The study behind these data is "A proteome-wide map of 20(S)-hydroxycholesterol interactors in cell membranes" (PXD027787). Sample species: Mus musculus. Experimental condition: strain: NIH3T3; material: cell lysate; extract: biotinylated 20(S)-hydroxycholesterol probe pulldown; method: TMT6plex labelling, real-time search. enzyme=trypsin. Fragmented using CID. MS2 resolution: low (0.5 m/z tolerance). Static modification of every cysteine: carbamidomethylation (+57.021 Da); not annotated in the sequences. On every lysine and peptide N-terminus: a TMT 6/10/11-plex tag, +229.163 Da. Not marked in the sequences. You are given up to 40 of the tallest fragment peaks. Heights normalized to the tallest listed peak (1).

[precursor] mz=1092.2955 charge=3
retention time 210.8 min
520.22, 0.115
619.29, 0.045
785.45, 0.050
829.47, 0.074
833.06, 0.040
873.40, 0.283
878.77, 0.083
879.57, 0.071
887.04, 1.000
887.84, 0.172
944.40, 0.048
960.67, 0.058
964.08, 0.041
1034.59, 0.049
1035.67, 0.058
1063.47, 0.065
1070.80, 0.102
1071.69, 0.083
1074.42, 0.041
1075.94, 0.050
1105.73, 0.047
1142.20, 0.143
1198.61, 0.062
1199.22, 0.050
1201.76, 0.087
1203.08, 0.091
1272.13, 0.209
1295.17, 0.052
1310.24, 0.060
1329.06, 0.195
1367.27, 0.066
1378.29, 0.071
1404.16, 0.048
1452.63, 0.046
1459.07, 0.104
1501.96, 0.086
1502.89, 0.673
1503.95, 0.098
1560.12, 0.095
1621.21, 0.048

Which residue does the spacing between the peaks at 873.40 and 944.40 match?
Peak-to-peak difference 71.00; matches alanine (A), residue mass 71.04.

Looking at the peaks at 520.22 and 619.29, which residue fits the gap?
Subtraction gives 99.07, which matches the residue mass of valine (V) (99.07).

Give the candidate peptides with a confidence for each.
{"QWLTDALKENDPSNVLLFLVGSK": "99%"}

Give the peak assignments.
- 520.22: y3
- 619.29: y4
- 829.47: b10++
- 873.40: b5
- 878.77: b11-NH3++
- 887.04: b11++
- 944.40: b6
- 1105.73: y8
- 1142.20: b16++
- 1198.61: b17++
- 1201.76: y18++
- 1272.13: b18++
- 1310.24: y20++
- 1329.06: b19++
- 1378.29: b20++
- 1459.07: y22++
- 1502.89: y12
- 1503.95: y12 13C

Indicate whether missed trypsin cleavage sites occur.
The number of missed sites is 1: after K8.